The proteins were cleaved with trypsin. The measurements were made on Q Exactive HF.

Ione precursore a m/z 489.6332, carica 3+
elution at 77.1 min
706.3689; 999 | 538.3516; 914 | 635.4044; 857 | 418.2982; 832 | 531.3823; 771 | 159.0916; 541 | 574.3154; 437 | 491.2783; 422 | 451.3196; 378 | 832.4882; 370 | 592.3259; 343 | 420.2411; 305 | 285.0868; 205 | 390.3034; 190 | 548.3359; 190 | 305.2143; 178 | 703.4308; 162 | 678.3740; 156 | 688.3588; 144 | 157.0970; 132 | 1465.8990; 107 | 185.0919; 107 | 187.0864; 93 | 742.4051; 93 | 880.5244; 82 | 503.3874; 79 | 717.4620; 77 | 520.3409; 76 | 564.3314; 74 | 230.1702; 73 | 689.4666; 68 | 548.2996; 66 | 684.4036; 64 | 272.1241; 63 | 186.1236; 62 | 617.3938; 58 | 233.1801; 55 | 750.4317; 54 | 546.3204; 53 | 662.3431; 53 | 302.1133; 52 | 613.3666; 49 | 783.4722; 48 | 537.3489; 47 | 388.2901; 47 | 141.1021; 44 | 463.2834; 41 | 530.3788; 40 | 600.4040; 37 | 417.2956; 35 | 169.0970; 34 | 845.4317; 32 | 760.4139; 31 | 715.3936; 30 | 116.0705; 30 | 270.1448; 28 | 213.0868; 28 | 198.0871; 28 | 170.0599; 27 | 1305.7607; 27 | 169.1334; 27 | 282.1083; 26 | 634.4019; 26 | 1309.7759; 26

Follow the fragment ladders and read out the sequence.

With a charge of 3+, the precursor at m/z 489.6332 amounts to 1465.878 Da as a neutral molecule.

Here is the y series, read from the C-terminus and starting from water plus a proton (19.018):
y1 451.3196: +432.3018 = K(+304.21)
y2 538.3516: +87.0320 = S
y3 635.4044: +97.0528 = P
y4 750.4317: +115.0273 = D
Whole peptide (MH+) minus the last y ion: 716.45 = a gap, left open

Beginning at a proton (1.007), read the b ions from the N-terminus:
b1 418.2982: +417.2909 = L/I with the terminal +304.21
b2 531.3823: +113.0841 = L/I
b3 717.4620: +186.0797 = W
b4 832.4882: +115.0262 = D
Gap between the last b ion and the whole peptide (MH+, less water): 616.39 = a gap, left open

The matching peptide is (tmtpro)-LLWDPSK(tmtpro); 1465.879 Da is its calculated mass. Note that the steps do not separate L from I.

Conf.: 0.99
Interpreted peaks:
- internal PS-CO, 157.0970
- imm W, 159.0916
- internal PS, 185.0919
- internal DP, 213.0868
- internal WD, 302.1133
- intact tag, 305.2143
- a1, 390.3034
- b1, 418.2982
- y1, 451.3196
- a2, 503.3874
- y2-H2O, 520.3409
- b2, 531.3823
- y2, 538.3516
- y3-H2O, 617.3938
- y3, 635.4044
- a3, 689.4666
- b3, 717.4620
- y4, 750.4317
- b4, 832.4882